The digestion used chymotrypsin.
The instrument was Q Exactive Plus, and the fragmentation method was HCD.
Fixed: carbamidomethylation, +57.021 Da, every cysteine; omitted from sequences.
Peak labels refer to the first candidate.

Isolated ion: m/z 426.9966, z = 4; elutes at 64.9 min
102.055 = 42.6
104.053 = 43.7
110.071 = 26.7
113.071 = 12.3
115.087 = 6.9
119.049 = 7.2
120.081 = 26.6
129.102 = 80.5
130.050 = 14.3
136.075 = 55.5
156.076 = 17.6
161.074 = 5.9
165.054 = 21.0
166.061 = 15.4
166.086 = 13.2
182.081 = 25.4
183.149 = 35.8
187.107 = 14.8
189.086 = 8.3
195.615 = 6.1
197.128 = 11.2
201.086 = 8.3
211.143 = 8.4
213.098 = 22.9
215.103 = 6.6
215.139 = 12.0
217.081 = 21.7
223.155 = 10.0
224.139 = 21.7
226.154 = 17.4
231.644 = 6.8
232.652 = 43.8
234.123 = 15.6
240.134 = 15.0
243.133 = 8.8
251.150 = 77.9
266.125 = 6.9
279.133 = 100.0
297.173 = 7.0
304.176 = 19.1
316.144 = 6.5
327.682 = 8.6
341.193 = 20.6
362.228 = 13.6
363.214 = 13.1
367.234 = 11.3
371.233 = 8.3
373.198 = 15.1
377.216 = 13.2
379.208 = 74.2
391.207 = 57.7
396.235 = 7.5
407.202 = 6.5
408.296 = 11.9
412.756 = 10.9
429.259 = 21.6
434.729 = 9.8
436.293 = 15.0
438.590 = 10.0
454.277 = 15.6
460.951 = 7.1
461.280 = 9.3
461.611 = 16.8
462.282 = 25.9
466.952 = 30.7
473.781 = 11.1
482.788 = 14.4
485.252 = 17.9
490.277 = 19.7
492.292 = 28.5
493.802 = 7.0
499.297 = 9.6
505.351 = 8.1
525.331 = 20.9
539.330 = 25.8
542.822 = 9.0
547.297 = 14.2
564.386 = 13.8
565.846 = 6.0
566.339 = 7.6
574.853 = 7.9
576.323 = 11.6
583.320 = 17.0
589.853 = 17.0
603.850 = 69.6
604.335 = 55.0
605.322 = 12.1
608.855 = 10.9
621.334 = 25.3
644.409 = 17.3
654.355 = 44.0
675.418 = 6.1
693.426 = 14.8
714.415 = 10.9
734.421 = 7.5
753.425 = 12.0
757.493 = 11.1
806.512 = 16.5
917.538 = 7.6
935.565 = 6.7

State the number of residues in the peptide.
The peptide has 14 residues.

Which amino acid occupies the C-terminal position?
That is tyrosine (Y).

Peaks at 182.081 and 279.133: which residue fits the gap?
The spacing comes out at 97.052. That corresponds to proline (P), residue mass 97.053.

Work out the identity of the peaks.
imm(E) at 102.055; imm(H) at 110.071; imm(Y) at 136.075; y1 at 182.081; a2 at 223.155; b2 at 251.150; y2 at 279.133; b3 at 379.208; int. PKPI at 436.293; b11 3+ at 438.590; b4 at 492.292; y9 2+ at 542.822; b10 2+ at 608.855; b5 at 621.334; y6 at 714.415; b6 at 734.421

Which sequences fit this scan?
#1 LHQIELEKPKPIPY (almost certain, 99%)